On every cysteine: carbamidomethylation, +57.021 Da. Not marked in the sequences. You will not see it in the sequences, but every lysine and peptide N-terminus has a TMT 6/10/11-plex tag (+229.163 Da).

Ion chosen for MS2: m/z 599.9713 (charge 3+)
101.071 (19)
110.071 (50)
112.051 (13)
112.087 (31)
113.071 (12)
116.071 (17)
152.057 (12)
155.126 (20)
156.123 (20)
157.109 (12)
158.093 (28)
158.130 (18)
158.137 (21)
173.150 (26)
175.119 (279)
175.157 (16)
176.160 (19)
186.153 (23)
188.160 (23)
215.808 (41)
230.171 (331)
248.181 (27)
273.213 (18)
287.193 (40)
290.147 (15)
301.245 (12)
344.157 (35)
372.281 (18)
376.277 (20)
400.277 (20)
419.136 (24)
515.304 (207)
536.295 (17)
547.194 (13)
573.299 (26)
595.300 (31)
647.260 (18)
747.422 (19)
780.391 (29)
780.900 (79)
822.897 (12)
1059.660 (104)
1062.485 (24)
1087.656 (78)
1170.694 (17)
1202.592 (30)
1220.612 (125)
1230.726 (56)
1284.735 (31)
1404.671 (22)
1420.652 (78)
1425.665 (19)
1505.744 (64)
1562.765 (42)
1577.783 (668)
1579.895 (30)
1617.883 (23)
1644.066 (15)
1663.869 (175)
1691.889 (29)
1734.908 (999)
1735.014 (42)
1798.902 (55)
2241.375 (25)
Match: GLDQSKM[+15.9949]NCDR [very strong, 99%]
Formula: C66[13C]8H126N20[15N]2O25S2
Explained intensity: 28%
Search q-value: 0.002
Measured neutral mass: 1796.892 Da
Termini: one end was not made by the enzyme
Stretches of unproven order: Q4-K6, M7-C9
Fragment ions: 175.119 y1+ +R, 290.147 y2+ +D, 287.193 b1+ +G, 400.277 b2+ +L, 515.304 b3+ +D, 1087.656 b6+ +QSK, 157.109 y1-H2O+, 158.093 y1-NH3+, 547.194 y4-NH3+, 647.260 y5-CH4SO+, 1170.694 b7-CH4SO+, 1284.735 b8-CH4SO+, 372.281 a2+, 1059.660 a6+, 101.071 immonium Q, 112.087 immonium R-NH3, 230.171 whole tag

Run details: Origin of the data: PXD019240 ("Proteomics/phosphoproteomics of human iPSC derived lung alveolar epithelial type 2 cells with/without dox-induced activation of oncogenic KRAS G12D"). The material is from Homo sapiens. Sample conditions: strain: iPSC line with NKX2-1 GFP and SFTPC tdTomato reporters; material: iPSC-derived alveolar epithelial type 2 cells; genotype: doxycycline-inducible KRAS G12D in AAVS1; extract: whole proteome; tmt mix: doxycycline vs vehicle. The peptides come from proteins digested with trypsin. Spectra from Q Exactive HF-X. These are deconvoluted peaks, so an ion of higher charge, the precursor included, can appear at its 1+ m/z.